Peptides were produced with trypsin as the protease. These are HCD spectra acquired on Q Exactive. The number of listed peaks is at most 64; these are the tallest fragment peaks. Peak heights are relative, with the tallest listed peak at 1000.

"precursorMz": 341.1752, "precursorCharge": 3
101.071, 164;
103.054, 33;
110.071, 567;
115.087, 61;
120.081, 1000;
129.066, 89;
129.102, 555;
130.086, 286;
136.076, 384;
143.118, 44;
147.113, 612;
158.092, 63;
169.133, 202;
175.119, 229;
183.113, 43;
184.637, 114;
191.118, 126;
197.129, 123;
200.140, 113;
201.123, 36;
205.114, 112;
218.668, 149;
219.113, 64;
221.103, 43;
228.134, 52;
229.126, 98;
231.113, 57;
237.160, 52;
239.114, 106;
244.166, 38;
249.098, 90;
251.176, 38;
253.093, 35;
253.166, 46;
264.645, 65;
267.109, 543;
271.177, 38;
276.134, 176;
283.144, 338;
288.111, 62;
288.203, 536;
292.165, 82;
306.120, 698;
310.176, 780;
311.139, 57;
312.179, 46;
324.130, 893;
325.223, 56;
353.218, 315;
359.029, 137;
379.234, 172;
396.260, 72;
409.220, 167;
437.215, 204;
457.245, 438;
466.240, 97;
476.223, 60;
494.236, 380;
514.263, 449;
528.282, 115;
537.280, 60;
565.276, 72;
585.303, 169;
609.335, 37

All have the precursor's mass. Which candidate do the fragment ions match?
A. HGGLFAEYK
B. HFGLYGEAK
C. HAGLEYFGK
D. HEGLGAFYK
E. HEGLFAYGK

D - HEGLGAFYK.

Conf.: 0.99
Peak assignments: 147.11 y_1 +K, 310.18 y_2 +Y, 457.25 y_3 +F, 229.13 y_3^2+, 528.28 y_4 +A, 264.65 y_4^2+, 585.30 y_5 +G, 267.11 b_2 +HE, 324.13 b_3 +G, 437.22 b_4 +L, 219.11 b_4^2+, 494.24 b_5 +G, 565.28 b_6 +A, 129.10 y_1-H2O, 130.09 y_1-NH3, 292.17 y_2-H2O, 249.10 b_2-H2O, 306.12 b_3-H2O, 476.22 b_5-H2O, 239.11 a_2, 409.22 a_4, 466.24 a_5, 537.28 a_6, 101.07 internal GA-CO, 129.07 internal GA, 228.13 internal GLG, 276.13 internal GAF, 283.14 internal FY-CO, 311.14 internal FY, 110.07 imm H, 120.08 imm F, 136.08 imm Y